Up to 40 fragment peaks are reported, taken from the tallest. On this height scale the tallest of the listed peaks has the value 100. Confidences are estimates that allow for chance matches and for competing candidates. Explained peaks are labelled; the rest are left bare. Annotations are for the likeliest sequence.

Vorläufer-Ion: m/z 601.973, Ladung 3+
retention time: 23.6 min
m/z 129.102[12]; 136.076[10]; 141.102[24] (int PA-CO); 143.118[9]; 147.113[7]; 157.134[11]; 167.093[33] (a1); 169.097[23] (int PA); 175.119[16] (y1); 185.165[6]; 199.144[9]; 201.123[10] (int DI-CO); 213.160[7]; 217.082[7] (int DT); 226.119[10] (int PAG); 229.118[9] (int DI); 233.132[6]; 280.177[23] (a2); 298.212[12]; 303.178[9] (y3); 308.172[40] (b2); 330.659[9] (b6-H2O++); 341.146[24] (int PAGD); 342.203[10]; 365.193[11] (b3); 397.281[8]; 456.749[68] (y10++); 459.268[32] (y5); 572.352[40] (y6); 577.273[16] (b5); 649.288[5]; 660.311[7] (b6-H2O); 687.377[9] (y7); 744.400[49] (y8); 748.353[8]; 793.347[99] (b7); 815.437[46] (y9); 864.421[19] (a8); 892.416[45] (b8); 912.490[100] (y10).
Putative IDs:
#1 (cam)-HIGPDTDVPAGDIGVGAR (45%)
#2 H(cam)IGPDTDVPAGDIGVGAR (30%)
Same sequence; the site is what is uncertain.
Observed mass: 1802.897 Da

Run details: Sample details: organism: SEM1b microbial consortium (Ruminiclostridium thermocellum, Coprothermobacter proteolyticus, Methanothermobacter thermautotrophicus and others); material: cells from culture; medium: spruce cellulose medium; time: 38 h. The protease used was trypsin. Fragment spectra were generated by HCD and measured on Q Exactive.